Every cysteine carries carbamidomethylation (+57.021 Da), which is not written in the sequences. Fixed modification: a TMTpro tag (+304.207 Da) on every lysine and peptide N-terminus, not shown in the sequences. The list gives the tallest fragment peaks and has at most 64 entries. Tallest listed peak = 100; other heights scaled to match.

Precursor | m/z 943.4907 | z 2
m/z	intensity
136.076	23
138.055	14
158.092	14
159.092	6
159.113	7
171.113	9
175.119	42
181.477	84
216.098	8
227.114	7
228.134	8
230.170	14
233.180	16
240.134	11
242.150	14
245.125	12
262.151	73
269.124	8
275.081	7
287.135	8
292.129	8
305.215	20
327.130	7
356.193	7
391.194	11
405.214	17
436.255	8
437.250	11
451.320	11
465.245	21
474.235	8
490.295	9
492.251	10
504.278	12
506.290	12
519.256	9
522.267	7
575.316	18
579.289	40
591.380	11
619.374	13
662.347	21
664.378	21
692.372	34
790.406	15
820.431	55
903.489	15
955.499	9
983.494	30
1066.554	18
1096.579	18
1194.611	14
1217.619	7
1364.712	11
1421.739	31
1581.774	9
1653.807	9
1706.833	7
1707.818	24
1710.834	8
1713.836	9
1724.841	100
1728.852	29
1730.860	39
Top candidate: CGGIQYLQSAIESR (99%)
Modified residues: only the fixed ones
Monoisotopic mass: 1884.9688 Da
Precursor error: -1.1 ppm
Explained intensity: 58%
Backbone bonds with an ion: 13 of 13
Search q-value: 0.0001
Source protein: Unconventional myosin-VI (Myo6, Q64331)
Organism: Mus musculus
Precursor neutral mass: 1884.967 Da
Order not shown by the fragments: none
Fragment ions: immonium Y (136.08), y1-NH3 (158.09), int GI (171.11), y1 (175.12), int QS (216.10), int GGI (228.13), int IQ (242.15), y2-NH3 (245.13), y2 (262.15), int QSA-H2O (269.12), int QSA (287.14), int QY (292.13), intact tag (305.22), int GGIQ (356.19), y3 (391.19), int IQY (405.21), a1 (437.25), b1 (465.25), y4 (504.28), b2 (522.27), y5 (575.32), b3 (579.29), y6 (662.35), a4 (664.38), b4 (692.37), y7 (790.41), b5 (820.43), y8 (903.49), a6 (955.50), b6 (983.49), y9 (1066.55), b7 (1096.58), y10 (1194.61), y12 (1364.71), y13 (1421.74)

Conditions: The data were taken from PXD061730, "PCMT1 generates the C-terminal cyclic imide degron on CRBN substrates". Species in the dataset: Homo sapiens and Mus musculus. The sample: run type: fraction series; material: hippocampus; tmt channels: wild type and Crbn knockout mice (4 each); fraction: 14. Protease: trypsin. Acquisition details: instrument Orbitrap Eclipse, fragmentation HCD.